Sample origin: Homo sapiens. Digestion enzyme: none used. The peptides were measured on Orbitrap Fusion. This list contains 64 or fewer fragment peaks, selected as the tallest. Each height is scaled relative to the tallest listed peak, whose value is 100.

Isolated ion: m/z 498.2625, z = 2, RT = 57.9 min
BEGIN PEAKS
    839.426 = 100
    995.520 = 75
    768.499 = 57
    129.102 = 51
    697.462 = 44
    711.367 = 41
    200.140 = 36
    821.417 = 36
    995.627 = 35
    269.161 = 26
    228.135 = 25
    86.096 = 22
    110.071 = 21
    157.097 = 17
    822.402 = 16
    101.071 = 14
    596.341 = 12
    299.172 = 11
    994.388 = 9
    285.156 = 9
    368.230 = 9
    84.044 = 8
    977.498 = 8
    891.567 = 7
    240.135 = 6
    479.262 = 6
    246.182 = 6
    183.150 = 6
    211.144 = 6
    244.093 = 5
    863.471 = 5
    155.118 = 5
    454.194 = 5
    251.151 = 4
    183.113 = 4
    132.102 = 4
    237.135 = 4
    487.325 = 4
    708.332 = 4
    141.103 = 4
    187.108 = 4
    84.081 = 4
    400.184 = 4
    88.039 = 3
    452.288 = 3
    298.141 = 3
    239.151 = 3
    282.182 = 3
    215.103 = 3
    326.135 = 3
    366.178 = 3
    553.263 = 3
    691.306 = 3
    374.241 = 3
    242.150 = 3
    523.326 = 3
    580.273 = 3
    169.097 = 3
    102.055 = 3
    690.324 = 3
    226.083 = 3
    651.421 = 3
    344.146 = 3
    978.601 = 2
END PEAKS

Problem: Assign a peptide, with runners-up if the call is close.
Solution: GVQDVEVHL - 99%

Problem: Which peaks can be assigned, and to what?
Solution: E-H2O immonium (84.04); L/I immonium (86.10); D immonium (88.04); Q immonium (101.07); E immonium (102.06); H immonium (110.07); a2 (129.10); y1 (132.10); b2 (157.10); internal DV-CO (187.11); internal DV (215.10); internal VH (237.14); y4-H2O++ (240.14); internal QD (244.09); y2-H2O (251.15); y2 (269.16); b3 (285.16); internal DVE-H2O (326.14); internal DVE (344.15); internal EVH (366.18); y3 (368.23); b4 (400.18); y4-H2O (479.26); y5 (596.34); y6 (711.37); y7-H2O (821.42); y7-NH3 (822.40); y7 (839.43); prec (995.52)
Probable second peptide in the scan: NIAPIIQKV (2+), giving b2 (228.14); y2 (246.18); b3 (299.17); y3 (374.24); y4 (487.33); y6 (697.46); y7 (768.50)